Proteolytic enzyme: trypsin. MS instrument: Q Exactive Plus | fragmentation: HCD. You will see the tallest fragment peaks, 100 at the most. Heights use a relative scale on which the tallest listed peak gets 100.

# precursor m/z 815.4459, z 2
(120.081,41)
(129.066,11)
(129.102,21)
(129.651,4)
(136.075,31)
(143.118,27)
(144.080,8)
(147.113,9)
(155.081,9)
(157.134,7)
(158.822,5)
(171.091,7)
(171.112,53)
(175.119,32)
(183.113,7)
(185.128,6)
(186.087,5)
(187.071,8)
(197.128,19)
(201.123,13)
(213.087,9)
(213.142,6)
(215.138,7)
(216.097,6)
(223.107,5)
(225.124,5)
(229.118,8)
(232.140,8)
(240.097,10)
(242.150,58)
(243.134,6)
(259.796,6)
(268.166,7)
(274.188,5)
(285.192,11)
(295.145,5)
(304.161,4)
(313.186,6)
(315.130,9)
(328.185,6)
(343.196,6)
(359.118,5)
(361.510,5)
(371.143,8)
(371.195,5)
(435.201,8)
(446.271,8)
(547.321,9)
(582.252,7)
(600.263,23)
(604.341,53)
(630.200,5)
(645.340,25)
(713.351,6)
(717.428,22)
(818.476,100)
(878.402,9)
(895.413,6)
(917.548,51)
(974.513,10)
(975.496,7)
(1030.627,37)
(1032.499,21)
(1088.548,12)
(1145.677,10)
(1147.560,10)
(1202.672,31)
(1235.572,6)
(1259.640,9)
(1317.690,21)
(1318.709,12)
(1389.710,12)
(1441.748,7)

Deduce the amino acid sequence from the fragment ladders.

Precursor at m/z 815.4459 and 2+, hence neutral mass 1628.877 Da.

Here is the y series, read from the C-terminus and starting from water plus a proton (19.018):
y1 175.119: +156.101 = R
y2 232.140: +57.021 = G
y4 446.271: +214.131 = a gap consistent with L/I + T
y5 547.321: +101.050 = T
y6 604.341: +57.020 = G
y7 717.428: +113.087 = L/I
y8 818.476: +101.048 = T
y9 917.548: +99.072 = V
y10 1030.627: +113.079 = L/I
y12 1202.672: +172.045 = a gap consistent with D + G
y13 1317.690: +115.018 = D
Whole peptide (MH+) minus the last y ion: 312.19 = tentatively R + R

b series, N-terminal end first, starting from the mass of a proton (1.007):
b2 171.112: +170.105 = a gap consistent with A + V, or G + L/I
b3 242.150: +71.038 = A
b4 313.186: +71.036 = A
b? 600.263: +287.077 = a gap (residues unknown)
b? 713.351: +113.088 = L/I

From these steps alone: [gap 170.105]AAD[gap 172.045]LVTLGT[gap 214.131]GR. Read L as L or I.

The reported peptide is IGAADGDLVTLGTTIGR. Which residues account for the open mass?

IG accounts for the 170.105 gap (calc. 170.106).
GD accounts for the 172.045 gap (calc. 172.048).
TI accounts for the 214.131 gap (calc. 214.132).
Calculated mass 1628.873 Da; observed 1628.877 Da.

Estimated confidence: almost certain
Matched peaks: 175.119 [y(1)+], 232.140 [y(2)+], 446.271 [y(4)+], 547.321 [y(5)+], 604.341 [y(6)+], 717.428 [y(7)+], 818.476 [y(8)+], 917.548 [y(9)+], 1030.627 [y(10)+], 1202.672 [y(12)+], 1317.690 [y(13)+], 171.112 [b(2)+], 242.150 [b(3)+], 313.186 [b(4)+], 600.263 [b(7)+], 713.351 [b(8)+], 1441.748 [y(15)-H2O+], 582.252 [b(7)-H2O+], 143.118 [a(2)+], 285.192 [a(4)+], 129.066 [int GA], 183.113 [int VT-H2O], 187.071 [int AD], 197.128 [int TL-H2O], 201.123 [int VT], 215.138 [int TL], 229.118 [int DL], 315.130 [int GAAD], 328.185 [int DLV], 359.118 [int ADGD]